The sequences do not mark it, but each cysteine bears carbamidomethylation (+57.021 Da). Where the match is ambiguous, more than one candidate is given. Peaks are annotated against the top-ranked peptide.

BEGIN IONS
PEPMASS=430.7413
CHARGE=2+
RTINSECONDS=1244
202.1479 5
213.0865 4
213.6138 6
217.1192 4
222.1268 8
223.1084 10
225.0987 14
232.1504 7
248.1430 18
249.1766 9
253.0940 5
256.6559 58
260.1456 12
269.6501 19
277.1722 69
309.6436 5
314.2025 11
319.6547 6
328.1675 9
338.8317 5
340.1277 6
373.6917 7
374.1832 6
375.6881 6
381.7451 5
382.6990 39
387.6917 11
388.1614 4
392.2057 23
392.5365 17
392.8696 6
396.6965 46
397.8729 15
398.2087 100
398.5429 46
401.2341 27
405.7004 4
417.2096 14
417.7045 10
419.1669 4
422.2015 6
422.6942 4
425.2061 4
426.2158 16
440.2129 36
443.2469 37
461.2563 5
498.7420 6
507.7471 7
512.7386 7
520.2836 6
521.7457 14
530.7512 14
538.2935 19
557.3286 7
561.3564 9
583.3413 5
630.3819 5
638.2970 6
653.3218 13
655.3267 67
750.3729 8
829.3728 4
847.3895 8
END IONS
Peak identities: {"561.3564": "y(5)", "630.3819": "y(6)-H3PO4", "202.1479": "b(2)-H3PO4", "381.7451": "parent-H3PO4++"}
Assignment: K[Label:2H(4)]S[Phospho]PEALK[Label:2H(4)] (prob. 45%)
Measured neutral mass: 859.468 Da

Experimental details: In terms of species, the sample is from Homo sapiens. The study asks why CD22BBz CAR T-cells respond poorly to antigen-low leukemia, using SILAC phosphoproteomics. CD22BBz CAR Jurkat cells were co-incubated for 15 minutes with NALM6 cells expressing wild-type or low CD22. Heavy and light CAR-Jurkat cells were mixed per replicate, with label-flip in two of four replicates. Sample conditions: strain: Jurkat (CD22BBz CAR clone) co-incubated with NALM6; material: cells; time: 15 min co-incubation; extract: phosphopeptides (TiO2 and Fe-NTA enrichment); fraction: high pH fraction 11. The sample was digested using trypsin. Spectra were recorded on Q Exactive HF-X using HCD fragmentation.